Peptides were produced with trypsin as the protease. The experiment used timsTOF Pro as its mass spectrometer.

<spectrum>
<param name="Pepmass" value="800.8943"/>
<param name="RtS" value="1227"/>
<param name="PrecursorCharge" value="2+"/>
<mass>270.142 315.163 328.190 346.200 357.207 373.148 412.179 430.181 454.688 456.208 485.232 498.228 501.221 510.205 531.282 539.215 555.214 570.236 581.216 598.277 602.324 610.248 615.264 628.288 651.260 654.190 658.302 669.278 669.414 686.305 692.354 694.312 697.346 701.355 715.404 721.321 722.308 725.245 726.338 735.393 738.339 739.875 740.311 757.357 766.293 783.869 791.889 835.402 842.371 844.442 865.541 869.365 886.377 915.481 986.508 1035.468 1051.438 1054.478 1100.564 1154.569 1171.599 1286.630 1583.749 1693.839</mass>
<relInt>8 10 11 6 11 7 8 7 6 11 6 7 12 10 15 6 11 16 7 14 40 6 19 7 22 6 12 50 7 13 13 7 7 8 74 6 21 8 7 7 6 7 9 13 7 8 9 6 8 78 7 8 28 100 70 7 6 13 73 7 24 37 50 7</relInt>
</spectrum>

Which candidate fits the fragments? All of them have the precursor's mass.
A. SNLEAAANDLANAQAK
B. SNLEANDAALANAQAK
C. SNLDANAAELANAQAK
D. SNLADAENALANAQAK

The peptide is SNLDANAAELANAQAK (C).

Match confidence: 99%
Marked peaks:
mz,ion
346.20,y(3)
531.28,y(5)
602.32,y(6)
715.40,y(7)
844.44,y(8)
915.48,y(9)
986.51,y(10)
1100.56,y(11)
1171.60,y(12)
1286.63,y(13)
315.16,b(3)
430.18,b(4)
501.22,b(5)
615.26,b(6)
686.31,b(7)
757.36,b(8)
886.38,b(9)
1154.57,y(12)-NH3
412.18,b(4)-H2O
669.28,b(7)-NH3
740.31,b(8)-NH3
869.37,b(9)-NH3
791.89,p-H2O++